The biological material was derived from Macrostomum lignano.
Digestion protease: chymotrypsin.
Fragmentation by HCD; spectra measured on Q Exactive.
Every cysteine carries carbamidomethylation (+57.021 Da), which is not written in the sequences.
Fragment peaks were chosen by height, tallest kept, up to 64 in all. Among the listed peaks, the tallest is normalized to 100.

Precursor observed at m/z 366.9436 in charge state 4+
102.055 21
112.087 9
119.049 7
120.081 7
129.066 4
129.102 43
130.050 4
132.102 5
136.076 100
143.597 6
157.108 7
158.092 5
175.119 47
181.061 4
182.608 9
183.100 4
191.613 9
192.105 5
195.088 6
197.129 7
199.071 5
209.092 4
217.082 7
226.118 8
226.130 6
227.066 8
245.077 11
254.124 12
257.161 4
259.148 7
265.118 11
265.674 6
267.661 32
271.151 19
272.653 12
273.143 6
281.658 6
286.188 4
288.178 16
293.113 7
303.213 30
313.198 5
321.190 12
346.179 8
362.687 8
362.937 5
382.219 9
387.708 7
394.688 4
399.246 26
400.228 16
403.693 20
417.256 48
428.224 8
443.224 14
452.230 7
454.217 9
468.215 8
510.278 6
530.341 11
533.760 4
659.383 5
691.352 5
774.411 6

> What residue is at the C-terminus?
That is arginine (R).

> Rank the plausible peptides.
RNKYEDEINKR - near certain

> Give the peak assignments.
ion	m/z
imm. E	102.055
imm. R-NH3	112.087
imm. Y	136.076
y2-NH3^2	143.597
y1-H2O	157.108
y1-NH3	158.092
y1	175.119
b3-NH3^2	191.613
int ED-CO	217.082
int ED-H2O	227.066
int ED	245.077
b2-NH3	254.124
y4-NH3^2	257.161
int YE-CO	265.118
y4^2	265.674
b2	271.151
b4-H2O^2	272.653
b4-NH3^2	273.143
b4^2	281.658
y2-NH3	286.188
int YE	293.113
y2	303.213
y5-H2O^2	321.190
b5^2	346.179
precursor-NH3^4	362.687
precursor-NH3^4 isotope	362.937
b3-NH3	382.219
y6^2	387.708
b6-H2O^2	394.688
b3	399.246
y3-NH3	400.228
b6^2	403.693
y3	417.256
y7-H2O^2	443.224
y7^2	452.230
b7^2	468.215
y4	530.341
y8^2	533.760
y5	659.383
b5	691.352
y6	774.411

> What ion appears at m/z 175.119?
Ion: y1. m/z: 175.119. Corresponds to the last residue (R), charge 1+.

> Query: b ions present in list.
b2, b3, b4, b5, b6 and b7.